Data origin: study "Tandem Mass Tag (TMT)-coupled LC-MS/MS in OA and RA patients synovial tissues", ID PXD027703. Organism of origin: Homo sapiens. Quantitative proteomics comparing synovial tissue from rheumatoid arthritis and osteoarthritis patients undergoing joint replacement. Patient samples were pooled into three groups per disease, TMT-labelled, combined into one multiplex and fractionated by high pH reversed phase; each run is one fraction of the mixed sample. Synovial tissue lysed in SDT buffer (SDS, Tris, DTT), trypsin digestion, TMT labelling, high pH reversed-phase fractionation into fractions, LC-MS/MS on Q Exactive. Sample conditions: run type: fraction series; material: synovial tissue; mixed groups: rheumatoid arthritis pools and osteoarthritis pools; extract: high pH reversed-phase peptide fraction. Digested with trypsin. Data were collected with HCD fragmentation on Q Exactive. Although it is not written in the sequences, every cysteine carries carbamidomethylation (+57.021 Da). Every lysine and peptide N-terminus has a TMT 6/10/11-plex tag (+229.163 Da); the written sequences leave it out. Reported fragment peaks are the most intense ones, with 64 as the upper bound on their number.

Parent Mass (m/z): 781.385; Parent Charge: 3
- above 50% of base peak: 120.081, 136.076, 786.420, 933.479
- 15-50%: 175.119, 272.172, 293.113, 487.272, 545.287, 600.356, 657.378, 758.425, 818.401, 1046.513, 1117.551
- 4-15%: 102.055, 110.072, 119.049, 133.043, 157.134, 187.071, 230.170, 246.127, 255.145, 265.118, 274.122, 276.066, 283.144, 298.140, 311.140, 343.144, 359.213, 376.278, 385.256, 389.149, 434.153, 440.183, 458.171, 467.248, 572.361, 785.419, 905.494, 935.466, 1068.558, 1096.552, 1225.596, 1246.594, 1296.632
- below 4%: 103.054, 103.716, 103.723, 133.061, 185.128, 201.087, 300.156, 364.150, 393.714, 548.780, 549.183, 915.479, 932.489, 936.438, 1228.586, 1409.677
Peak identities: [(175.119, "y1+"), (272.172, "y2+"), (385.256, "y3+"), (545.287, "y4+"), (818.401, "y6+"), (1046.513, "y8+"), (1117.551, "y9+"), (1246.594, "y10+"), (359.213, "b1+"), (487.272, "b2+"), (600.356, "b3+"), (657.378, "b4+"), (786.420, "b5+"), (1096.552, "b7+"), (1225.596, "b8+"), (1296.632, "b9+"), (255.145, "y2-NH3+"), (1228.586, "y10-H2O+"), (915.479, "b6-H2O+"), (572.361, "a3+"), (758.425, "a5+"), (1068.558, "a7+"), (157.134, "internal AL-CO"), (185.128, "internal AL"), (187.071, "internal GE"), (201.087, "internal EA"), (246.127, "internal CL-CO"), (265.118, "internal YE-CO"), (274.122, "internal CL"), (276.066, "internal DC"), (283.144, "internal FY-CO"), (293.113, "internal YE"), (300.156, "internal LGE"), (311.140, "internal FY"), (364.150, "internal YEA"), (389.149, "internal LDC"), (434.153, "internal CLC"), (440.183, "internal EFY"), (549.183, "internal DCLC"), (102.055, "Imm-E"), (120.081, "Imm-F"), (133.043, "Imm-C(cam)"), (136.076, "Imm-Y"), (230.170, "whole tag")]
Possible sequences: {"EQLGEFYEALDCLCIPR": "very high"}
Modified residues: only the fixed ones | Formula: C100[13C]4H161N24[15N]O32S2 | Bonds covered: 13 of 16 | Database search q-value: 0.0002 | Source protein: Alpha-1-acid glycoprotein 2 (ORM2, P19652) | Measured neutral mass: 2341.133 Da